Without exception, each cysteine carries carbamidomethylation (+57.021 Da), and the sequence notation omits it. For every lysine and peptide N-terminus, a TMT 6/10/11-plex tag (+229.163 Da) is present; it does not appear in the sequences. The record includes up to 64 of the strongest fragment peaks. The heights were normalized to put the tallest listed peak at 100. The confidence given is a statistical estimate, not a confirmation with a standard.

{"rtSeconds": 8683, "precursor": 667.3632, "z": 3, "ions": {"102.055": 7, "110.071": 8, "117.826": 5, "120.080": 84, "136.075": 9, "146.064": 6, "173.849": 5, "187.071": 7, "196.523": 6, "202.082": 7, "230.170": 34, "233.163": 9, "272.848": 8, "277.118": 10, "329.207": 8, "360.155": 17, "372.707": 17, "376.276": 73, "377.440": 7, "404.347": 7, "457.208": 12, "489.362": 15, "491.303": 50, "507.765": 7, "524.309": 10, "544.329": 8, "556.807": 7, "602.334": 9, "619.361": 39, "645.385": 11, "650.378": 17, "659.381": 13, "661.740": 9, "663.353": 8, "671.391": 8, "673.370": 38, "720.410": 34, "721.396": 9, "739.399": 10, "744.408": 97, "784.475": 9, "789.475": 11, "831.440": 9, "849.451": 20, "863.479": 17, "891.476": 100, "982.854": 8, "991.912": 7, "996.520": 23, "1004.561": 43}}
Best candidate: NSLEAFIFETQDK
ID confidence: 0.99
PTMs: only the fixed ones
Chemical formula: C85[13C]8H144N18[15N]2O28
Calculated monoisotopic mass: 1999.0668 Da
Intensity explained: 70%
Organism: Felis catus
Neutral mass: 1999.068 Da
Specificity: one end was not made by the enzyme
Order not fixed by the main ion series: N1-L3
Interpreted peaks: 891.476 is b(6); 744.408 is b(5); 120.080 is F immonium; 376.276 is y(1); 491.303 is y(2); 1004.561 is b(7); 619.361 is y(3); 673.370 is b(4); 720.410 is y(4); 230.170 is tag ion; 996.520 is y(6); 849.451 is y(5); 863.479 is a(6); 277.118 is FE internal; 602.334 is y(3)-17; 831.440 is y(5)-18; 544.329 is b(3); 102.055 is E immonium

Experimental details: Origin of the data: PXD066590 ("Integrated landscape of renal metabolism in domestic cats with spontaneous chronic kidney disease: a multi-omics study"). The sample derives from Felis catus. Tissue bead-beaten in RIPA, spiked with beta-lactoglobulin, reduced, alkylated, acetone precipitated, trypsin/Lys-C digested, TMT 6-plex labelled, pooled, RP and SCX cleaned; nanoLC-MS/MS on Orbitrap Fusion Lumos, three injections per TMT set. Conditions of this sample: material: kidney medulla. The proteins underwent trypsin digestion. The mass spectrometer used for acquisition was Orbitrap Fusion Lumos.